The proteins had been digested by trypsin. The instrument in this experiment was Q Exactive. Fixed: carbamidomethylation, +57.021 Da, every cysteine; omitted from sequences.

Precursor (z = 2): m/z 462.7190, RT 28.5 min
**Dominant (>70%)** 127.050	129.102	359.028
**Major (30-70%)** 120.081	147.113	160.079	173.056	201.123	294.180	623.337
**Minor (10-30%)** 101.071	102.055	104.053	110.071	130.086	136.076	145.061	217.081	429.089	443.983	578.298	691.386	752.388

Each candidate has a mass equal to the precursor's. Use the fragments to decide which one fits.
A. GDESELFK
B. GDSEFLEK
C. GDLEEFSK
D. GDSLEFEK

Option A.

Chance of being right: 0.99
Peak assignments: imm E (102.055), imm F (120.081), y1-18 (129.102), y1-17 (130.086), a2 (145.061), y1 (147.113), b2 (173.056), y2 (294.180), y5 (623.337), y6 (752.388)